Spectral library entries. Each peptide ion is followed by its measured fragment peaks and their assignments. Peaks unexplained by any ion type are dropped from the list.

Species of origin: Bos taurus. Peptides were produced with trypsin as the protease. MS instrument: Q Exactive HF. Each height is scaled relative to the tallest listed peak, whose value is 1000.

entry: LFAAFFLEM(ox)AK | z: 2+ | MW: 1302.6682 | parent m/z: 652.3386
|| m/e || Rel. Int. || Annotation ||
|| 102.055 || 69 || E immonium ||
|| 120.081 || 911 || F immonium ||
|| 129.102 || 176 || y1-H2O ||
|| 130.086 || 62 || y1-NH3 ||
|| 143.081 || 42 || int. AA ||
|| 147.112 || 89 || y1 ||
|| 191.118 || 73 || int. FA-CO ||
|| 215.137 || 63 || int. LE-CO ||
|| 219.113 || 83 || int. FA ||
|| 233.164 || 1000 || a2 ||
|| 243.131 || 48 || int. LE ||
|| 261.159 || 719 || b2 ||
|| 290.149 || 200 || int. FAA ||
|| 295.143 || 39 || int. FF ||
|| 301.186 || 73 || y3-CH4SO ||
|| 332.196 || 397 || b3 ||
|| 365.184 || 144 || y3 ||
|| 366.182 || 44 || int. AFF ||
|| 403.232 || 79 || b4 ||
|| 437.216 || 44 || int. FAAF ||
|| 494.227 || 114 || y4 ||
|| 543.312 || 95 || y5-CH4SO ||
|| 607.308 || 170 || y5 ||
|| 690.378 || 145 || y6-CH4SO ||
|| 754.380 || 226 || y6 ||
|| 837.449 || 208 || y7-CH4SO ||
|| 901.450 || 170 || y7 ||
|| 908.479 || 125 || y8-CH4SO ||
|| 972.482 || 173 || y8 ||
|| 979.521 || 260 || y9-CH4SO ||
|| 1043.520 || 257 || y9 ||
Estimated probability: 99%

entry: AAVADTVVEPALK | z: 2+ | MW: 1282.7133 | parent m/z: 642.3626
|| m/e || Rel. Int. || Annotation ||
|| 129.102 || 602 || y1-H2O ||
|| 143.082 || 496 || b2 ||
|| 147.113 || 865 || y1 ||
|| 242.150 || 1000 || b3 ||
|| 428.286 || 980 || y4 ||
|| 656.396 || 819 || y6 ||
|| 856.508 || 393 || y8 ||
|| 971.550 || 412 || y9 ||
|| 1042.575 || 584 || y10 ||
Estimated probability: 99%

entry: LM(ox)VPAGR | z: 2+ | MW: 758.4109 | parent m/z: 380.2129
|| m/e || Rel. Int. || Annotation ||
|| 70.065 || 52 || P immonium ||
|| 72.081 || 90 || V immonium ||
|| 86.097 || 948 || L/I immonium ||
|| 112.087 || 25 || R-NH3 immonium ||
|| 158.093 || 38 || y1-NH3 ||
|| 169.097 || 16 || int. PA ||
|| 175.119 || 161 || y1 ||
|| 197.128 || 177 || b2-CH4SO ||
|| 200.619 || 60 || y4++ ||
|| 219.116 || 82 || int. M(ox)V-CO ||
|| 232.140 || 25 || y2 ||
|| 247.110 || 32 || int. M(ox)V ||
|| 261.127 || 598 || b2 ||
|| 291.671 || 40 || y6-CH4SO++ ||
|| 296.198 || 35 || b3-CH4SO ||
|| 303.178 || 32 || y3 ||
|| 323.672 || 19 || y6++ ||
|| 348.213 || 142 || prec-CH4SO++ ||
|| 360.191 || 55 || b3 ||
|| 382.220 || 27 || y4-H2O ||
|| 383.205 || 44 || y4-NH3 ||
|| 400.230 || 1000 || y4 ||
|| 482.275 || 22 || y5-NH3 ||
|| 499.298 || 689 || y5 ||
|| 582.338 || 55 || y6-CH4SO ||
|| 646.337 || 133 || y6 ||
Estimated probability: 99%